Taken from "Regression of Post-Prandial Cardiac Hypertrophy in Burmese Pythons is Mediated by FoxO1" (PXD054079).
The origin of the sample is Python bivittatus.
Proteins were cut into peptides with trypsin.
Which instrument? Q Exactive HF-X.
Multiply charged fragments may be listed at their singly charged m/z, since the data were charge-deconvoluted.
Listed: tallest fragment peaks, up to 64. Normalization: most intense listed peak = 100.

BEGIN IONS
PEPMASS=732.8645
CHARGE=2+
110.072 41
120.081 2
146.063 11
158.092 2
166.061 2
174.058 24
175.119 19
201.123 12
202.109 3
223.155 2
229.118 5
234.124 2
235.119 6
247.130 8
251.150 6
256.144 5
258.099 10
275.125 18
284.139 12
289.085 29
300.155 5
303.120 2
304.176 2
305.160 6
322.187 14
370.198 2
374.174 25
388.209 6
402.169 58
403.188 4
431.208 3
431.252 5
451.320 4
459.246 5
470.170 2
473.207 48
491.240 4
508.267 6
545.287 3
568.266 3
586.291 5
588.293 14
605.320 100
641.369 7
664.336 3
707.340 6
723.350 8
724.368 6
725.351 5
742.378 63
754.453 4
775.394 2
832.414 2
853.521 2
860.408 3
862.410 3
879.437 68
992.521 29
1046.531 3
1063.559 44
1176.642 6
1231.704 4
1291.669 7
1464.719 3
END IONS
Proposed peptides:
* [+42.0106]-MDIAIHHPWFR [99%]
Elemental formula: C69H97N19O15S
Calculated monoisotopic mass: 1463.7132 Da
Error: +0.8 ppm
Intensity explained: 91%
From protein: Heat shock protein beta-6 (HSPB6, A0A9F2QYC3)
Interpreted peaks: 110.072 (Imm-H) | 120.081 (Imm-F) | 146.063 (a1) | 158.092 (y1-NH3) | 174.058 (b1) | 175.119 (y1) | 201.123 (DI-CO internal) | 223.155 (IH-CO internal) | 229.118 (DI internal) | 235.119 (HP internal) | 247.130 (HH-CO internal) | 251.150 (IH internal) | 256.144 (PW-CO internal) | 275.125 (HH internal) | 284.139 (PW internal) | 289.085 (b2) | 300.155 (DIA internal) | 304.176 (y2-H2O) | 305.160 (y2-NH3) | 322.187 (y2) | 374.174 (a3) | 388.209 (IHH internal) | 402.169 (b3) | 431.208 (PWF internal) | 459.246 (AIHH internal) | 473.207 (b4) | 491.240 (y3-NH3) | 508.267 (y3) | 568.266 (HPWF internal) | 586.291 (b5) | 588.293 (y4-NH3) | 605.320 (y4) | 723.350 (b6) | 725.351 (y5-NH3) | 742.378 (y5) | 832.414 (a7) | 860.408 (b7) | 862.410 (y6-NH3) | 879.437 (y6) | 992.521 (y7) | 1046.531 (y8-NH3) | 1063.559 (y8) | 1176.642 (y9) | 1291.669 (y10) | 1464.719 (p)